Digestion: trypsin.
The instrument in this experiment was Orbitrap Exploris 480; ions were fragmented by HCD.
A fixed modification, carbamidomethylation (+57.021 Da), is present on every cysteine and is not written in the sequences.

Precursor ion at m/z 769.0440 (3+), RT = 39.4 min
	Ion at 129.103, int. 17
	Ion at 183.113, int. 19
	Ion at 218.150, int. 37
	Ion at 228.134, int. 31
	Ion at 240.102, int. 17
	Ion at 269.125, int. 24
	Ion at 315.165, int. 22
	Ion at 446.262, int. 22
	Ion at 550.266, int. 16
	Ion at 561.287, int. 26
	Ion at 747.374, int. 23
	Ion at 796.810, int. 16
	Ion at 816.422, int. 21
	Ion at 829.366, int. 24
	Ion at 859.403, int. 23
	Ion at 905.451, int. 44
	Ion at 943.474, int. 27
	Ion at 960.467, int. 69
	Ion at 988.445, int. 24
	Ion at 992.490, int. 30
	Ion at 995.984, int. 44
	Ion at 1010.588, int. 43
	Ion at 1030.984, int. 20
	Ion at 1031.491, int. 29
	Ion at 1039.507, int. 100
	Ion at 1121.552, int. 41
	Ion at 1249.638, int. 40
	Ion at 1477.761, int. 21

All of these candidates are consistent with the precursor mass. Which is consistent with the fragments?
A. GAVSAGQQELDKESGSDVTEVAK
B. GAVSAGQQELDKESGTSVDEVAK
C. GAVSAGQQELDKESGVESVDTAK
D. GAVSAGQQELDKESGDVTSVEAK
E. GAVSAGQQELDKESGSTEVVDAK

Option B. Series b and y, matched ions: 12 for A, 14 for B, 11 for C, 12 for D and 11 for E.

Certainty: confident
What each peak is: 129.103 y1-H2O, 218.150 y2, 228.134 b3, 315.165 b4, 446.262 y4, 561.287 y5, 747.374 y7, 859.403 y16-NH3 2+, 905.451 y9, 960.467 y18 2+, 992.490 y10, 995.984 y19 2+, 1030.984 y20-NH3 2+, 1031.491 y20-NH3 2+ iso1, 1039.507 y20 2+, 1121.552 y11, 1249.638 y12, 1477.761 y14